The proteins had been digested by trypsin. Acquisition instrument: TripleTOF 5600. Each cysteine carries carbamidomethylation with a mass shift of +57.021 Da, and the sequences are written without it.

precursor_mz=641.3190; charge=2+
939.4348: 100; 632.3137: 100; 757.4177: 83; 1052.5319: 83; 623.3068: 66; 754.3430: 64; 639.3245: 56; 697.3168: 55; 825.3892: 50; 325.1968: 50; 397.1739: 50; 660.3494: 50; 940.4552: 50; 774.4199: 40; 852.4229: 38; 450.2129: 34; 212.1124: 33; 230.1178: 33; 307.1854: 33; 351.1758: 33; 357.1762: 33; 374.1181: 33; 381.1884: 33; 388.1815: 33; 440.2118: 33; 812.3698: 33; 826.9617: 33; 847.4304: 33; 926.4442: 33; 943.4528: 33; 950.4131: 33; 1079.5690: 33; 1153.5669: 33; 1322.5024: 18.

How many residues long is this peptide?
Length: 11 residues.

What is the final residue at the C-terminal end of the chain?
It is arginine (R).

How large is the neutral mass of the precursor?
1280.623 Da, where the mass equals 2 times (m/z − 1.00728).

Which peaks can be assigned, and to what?
y5 639.3245
y6 754.3430
y7 825.3892
y8 939.4348
y9 1052.5319
y10 1153.5669
b2 230.1178
b4-17 440.2118
b7-17 697.3168
b9-18 926.4442
p-18^2 632.3137
internal ADAV 357.1762

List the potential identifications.
- QTLNADAVMYR - 99%

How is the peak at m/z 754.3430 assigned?
Ion: y6. m/z: 754.3430. Corresponds to the last 6 residues (DAVMYR), charge 1+.

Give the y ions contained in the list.
y5, y6, y7, y8, y9 and y10.